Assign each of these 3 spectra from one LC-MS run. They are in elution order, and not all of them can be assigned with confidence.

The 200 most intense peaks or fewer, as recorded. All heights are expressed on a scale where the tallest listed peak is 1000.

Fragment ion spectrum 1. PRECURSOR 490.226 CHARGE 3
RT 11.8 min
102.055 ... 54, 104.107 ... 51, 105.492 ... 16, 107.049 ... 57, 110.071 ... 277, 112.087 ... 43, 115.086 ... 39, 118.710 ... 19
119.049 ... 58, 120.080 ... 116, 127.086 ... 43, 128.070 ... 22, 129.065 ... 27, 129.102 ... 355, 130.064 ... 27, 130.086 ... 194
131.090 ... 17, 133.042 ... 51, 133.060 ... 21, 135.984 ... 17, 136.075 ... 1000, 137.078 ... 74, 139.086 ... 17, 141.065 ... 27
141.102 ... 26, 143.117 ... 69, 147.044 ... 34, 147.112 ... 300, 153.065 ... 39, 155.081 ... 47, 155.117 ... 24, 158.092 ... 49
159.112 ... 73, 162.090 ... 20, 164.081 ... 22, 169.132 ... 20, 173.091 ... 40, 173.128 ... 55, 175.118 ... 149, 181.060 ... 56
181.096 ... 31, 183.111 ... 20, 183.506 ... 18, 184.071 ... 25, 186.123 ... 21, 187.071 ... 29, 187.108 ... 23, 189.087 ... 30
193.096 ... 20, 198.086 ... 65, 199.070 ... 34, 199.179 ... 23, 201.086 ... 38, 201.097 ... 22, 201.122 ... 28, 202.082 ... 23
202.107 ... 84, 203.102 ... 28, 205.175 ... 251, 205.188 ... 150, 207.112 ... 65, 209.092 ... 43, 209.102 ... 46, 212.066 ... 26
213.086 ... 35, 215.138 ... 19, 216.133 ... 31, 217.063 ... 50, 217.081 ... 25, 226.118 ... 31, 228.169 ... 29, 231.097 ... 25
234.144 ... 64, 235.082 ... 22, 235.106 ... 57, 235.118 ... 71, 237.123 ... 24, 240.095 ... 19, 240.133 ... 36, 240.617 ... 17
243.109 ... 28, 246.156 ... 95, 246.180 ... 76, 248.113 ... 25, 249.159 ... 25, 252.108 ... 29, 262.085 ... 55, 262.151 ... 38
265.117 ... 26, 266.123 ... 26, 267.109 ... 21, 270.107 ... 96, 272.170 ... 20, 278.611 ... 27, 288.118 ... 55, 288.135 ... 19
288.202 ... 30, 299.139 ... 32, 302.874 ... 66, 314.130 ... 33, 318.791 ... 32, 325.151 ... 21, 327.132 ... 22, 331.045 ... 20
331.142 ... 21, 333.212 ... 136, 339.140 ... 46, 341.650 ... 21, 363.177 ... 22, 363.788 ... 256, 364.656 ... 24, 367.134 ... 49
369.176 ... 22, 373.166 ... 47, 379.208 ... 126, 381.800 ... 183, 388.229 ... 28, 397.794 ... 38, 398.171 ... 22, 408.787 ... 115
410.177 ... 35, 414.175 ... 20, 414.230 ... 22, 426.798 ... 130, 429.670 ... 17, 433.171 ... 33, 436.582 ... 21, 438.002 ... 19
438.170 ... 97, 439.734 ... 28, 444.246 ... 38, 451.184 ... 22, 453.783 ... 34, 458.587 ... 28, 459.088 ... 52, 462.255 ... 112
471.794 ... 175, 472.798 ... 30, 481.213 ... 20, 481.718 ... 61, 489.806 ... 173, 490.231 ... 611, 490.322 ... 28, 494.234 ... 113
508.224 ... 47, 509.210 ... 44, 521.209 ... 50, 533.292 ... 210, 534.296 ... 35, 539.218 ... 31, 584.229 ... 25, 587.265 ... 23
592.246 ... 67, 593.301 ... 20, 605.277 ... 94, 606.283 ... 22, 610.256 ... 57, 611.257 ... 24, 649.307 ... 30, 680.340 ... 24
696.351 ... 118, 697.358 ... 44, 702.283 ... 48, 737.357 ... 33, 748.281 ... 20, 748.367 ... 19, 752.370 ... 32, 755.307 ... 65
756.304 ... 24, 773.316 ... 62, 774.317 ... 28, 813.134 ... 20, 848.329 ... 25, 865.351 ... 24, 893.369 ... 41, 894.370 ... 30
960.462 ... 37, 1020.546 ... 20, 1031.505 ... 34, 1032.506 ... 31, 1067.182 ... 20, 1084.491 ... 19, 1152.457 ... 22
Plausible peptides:
- AN(deam)NHATYYAESVK 0.85
- ANN(deam)HATYYAESVK 0.10
Too few site-determining ions to place the modification firmly.
Theoretical neutral mass: 1467.6630 Da
Ion assignments for the leading candidate: 102.055 immonium E, 110.071 immonium H, 129.102 y1-H2O, 130.086 y1-NH3, 131.090 y1-NH3 M+1, 136.075 immonium Y, 137.078 immonium Y M+1, 147.112 y1, 187.071 b2, 228.169 y2-H2O, 246.180 y2, 270.107 internal-AES-H2O, 288.118 internal-AES, 333.212 y3, 367.134 internal-N(deam)NH, 398.171 internal-YYA, 410.177 a4, 438.170 b4, 444.246 y4-H2O, 451.184 internal-YAES, 462.255 y4, 481.213 a5, 509.210 b5, 533.292 y5, 534.296 y5 M+1, 592.246 b6-H2O, 610.256 b6, 611.257 b6 M+1, 696.351 y6, 697.358 y6 M+1, 755.307 b7-H2O, 756.304 b7-H2O M+1, 773.316 b7, 774.317 b7 M+1, 960.462 y8, 1031.505 y9, 1032.506 y9 M+1

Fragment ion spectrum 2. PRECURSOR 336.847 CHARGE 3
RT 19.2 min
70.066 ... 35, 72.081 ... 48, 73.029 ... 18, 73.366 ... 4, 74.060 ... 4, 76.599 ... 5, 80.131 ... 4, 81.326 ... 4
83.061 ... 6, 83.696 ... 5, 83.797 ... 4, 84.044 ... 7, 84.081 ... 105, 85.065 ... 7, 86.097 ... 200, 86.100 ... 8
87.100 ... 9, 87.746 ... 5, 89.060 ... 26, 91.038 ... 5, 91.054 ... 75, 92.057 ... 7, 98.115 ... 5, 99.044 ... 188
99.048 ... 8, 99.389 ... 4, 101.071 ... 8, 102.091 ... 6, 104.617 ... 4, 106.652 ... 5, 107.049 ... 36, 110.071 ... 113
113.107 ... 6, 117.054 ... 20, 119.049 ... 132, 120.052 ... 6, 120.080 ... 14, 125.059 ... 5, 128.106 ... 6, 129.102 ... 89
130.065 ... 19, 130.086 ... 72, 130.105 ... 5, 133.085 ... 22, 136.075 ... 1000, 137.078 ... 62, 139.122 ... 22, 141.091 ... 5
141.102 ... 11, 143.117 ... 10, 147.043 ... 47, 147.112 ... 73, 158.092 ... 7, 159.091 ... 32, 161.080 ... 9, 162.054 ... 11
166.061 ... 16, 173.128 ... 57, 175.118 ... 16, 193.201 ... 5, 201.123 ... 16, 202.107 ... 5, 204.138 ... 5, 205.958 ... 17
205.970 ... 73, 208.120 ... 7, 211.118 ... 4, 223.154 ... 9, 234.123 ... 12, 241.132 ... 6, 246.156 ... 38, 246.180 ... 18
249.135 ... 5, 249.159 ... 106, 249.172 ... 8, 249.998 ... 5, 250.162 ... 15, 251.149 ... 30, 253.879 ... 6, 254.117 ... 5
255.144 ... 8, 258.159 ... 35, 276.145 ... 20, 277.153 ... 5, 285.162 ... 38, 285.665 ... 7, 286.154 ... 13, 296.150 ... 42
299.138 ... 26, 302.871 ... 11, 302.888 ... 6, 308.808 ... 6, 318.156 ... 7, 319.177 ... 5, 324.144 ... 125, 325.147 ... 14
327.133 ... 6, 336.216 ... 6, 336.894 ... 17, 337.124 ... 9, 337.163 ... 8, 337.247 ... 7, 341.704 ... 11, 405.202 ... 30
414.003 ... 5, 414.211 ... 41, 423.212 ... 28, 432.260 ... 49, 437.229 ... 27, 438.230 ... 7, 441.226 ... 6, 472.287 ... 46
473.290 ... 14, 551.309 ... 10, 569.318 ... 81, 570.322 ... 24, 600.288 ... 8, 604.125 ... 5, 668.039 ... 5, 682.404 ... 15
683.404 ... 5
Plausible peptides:
- YYIHWVK 0.85
- YYLHWVK 0.05
The I/L forms fit the peaks equally well.
Theoretical neutral mass: 1007.5229 Da
Ion assignments for the leading candidate: 72.081 immonium V, 74.060 y1^2, 84.081 immonium K-NH3, 86.097 immonium L/I, 87.100 immonium L/I M+1, 110.071 immonium H, 129.102 y1-H2O, 130.086 y1-NH3, 130.105 y1-H2O M+1, 136.075 immonium Y, 137.078 immonium Y M+1, 147.112 y1, 159.091 immonium W, 208.120 y3-NH3^2, 223.154 internal-IH-CO, 246.180 y2, 249.159 internal-YI-CO, 250.162 internal-YI-CO M+1, 251.149 internal-IH, 258.159 internal-WV-CO, 277.153 internal-YI, 285.162 y4^2, 285.665 y4^2 M+1, 286.154 internal-WV, 296.150 internal-HW-CO, 299.138 a2, 324.144 internal-HW, 325.147 internal-HW M+1, 327.133 b2, 341.704 y5^2, 414.211 internal-YIH, 423.212 internal-HWV, 432.260 y3, 437.229 internal-IHW, 438.230 internal-IHW M+1, 551.309 y4-H2O, 569.318 y4, 570.322 y4 M+1, 600.288 internal-YIHW, 682.404 y5, 683.404 y5 M+1

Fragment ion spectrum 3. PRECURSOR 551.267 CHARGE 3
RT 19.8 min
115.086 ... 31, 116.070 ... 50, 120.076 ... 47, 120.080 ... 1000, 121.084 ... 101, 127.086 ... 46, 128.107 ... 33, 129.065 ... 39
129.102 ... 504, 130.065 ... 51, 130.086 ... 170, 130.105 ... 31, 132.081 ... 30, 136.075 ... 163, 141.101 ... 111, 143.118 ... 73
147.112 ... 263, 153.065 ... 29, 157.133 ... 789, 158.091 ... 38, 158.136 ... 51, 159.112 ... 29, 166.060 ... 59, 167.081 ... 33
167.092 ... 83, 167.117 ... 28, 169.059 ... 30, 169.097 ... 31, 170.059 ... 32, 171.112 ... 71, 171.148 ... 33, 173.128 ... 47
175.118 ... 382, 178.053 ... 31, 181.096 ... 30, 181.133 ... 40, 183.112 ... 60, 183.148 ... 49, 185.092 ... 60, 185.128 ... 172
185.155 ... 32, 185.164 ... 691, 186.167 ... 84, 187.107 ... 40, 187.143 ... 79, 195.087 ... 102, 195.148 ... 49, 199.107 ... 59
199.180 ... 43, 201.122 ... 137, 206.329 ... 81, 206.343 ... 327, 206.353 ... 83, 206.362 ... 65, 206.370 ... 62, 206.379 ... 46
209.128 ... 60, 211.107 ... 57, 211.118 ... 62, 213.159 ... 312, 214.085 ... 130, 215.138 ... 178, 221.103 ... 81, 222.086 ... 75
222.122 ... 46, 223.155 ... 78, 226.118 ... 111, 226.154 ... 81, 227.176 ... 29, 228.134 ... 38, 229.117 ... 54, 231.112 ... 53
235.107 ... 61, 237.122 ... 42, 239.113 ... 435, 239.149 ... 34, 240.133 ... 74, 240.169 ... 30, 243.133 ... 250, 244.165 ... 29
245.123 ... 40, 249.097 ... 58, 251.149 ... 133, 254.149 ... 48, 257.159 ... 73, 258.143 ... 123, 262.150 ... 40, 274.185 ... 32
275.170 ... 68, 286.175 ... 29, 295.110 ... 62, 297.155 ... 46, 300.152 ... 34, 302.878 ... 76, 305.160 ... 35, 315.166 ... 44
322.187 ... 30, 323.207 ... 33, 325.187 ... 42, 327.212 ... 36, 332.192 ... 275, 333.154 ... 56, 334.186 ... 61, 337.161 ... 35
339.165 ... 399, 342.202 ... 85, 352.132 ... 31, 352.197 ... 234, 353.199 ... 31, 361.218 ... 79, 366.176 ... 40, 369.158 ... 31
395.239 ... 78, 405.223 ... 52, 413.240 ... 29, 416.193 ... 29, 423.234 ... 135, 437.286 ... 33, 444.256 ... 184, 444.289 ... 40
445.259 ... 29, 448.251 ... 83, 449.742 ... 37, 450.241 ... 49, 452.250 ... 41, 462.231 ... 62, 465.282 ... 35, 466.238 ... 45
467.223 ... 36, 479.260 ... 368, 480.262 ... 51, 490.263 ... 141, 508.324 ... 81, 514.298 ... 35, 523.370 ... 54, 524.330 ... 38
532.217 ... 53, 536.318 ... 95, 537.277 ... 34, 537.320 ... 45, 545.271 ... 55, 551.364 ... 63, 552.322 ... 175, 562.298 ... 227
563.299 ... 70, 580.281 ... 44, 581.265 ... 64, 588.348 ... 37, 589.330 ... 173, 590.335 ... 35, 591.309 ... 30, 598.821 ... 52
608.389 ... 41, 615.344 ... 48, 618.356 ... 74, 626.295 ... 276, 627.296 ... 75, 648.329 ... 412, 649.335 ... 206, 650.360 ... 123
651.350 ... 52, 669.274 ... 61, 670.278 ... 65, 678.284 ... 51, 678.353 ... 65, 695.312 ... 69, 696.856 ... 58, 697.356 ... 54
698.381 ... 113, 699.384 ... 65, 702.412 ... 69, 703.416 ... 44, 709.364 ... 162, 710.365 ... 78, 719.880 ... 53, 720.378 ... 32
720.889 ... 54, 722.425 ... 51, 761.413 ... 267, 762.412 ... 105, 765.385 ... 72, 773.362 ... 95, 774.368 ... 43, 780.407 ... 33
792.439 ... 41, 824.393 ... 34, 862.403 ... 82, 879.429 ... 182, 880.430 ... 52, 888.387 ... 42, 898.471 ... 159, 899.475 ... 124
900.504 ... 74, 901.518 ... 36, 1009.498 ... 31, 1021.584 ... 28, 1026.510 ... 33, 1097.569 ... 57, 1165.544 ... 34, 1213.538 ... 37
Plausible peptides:
- AITHLNN(deam)NFM(ox)FGQK 0.70
- AITHLN(deam)NNFM(ox)FGQK 0.20
- AITHLNNN(deam)FM(ox)FGQK 0.10
Too few site-determining ions to place the modification firmly.
Ion assignments for the leading candidate: 120.080 immonium F, 121.084 immonium F M+1, 129.102 y1-H2O, 130.086 y1-NH3, 130.105 y1-H2O M+1, 147.112 y1, 157.133 a2, 158.136 a2 M+1, 167.117 b2-H2O, 185.128 b2, 240.133 y4^2, 257.159 y2-H2O, 258.143 y2-NH3, 275.170 y2, 286.175 b3, 315.166 y3-NH3, 332.192 y3, 333.154 internal-FGQ, 334.186 internal-ITH-H2O, 352.132 internal-M(ox)FG, 352.197 internal-ITH, 353.199 internal-ITH M+1, 395.239 a4, 405.223 b4-H2O, 423.234 b4, 462.231 y4-NH3, 465.282 internal-ITHL, 466.238 internal-THLN, 479.260 y4, 480.262 y4 M+1, 508.324 a5, 536.318 b5, 537.320 b5 M+1, 562.298 y5-CH4SO, 563.299 y5-CH4SO M+1, 626.295 y5, 627.296 y5 M+1, 650.360 b6, 709.364 y6-CH4SO, 710.365 y6-CH4SO M+1, 765.385 b7, 773.362 y6, 774.368 y6 M+1, 862.403 b8-NH3, 879.429 b8, 880.430 b8 M+1

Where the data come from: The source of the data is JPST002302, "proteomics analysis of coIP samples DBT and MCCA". The sample comes from Mus musculus. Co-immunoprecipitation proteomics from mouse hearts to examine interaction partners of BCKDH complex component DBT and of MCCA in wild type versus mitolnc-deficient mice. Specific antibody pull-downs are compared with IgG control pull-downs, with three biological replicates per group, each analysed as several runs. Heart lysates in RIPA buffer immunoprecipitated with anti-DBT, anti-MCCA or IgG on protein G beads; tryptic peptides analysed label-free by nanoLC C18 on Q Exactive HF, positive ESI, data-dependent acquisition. The sample: genotype: wild type; treatment: IgG control pull-down. The enzyme used for digestion was trypsin. Frag. method: HCD.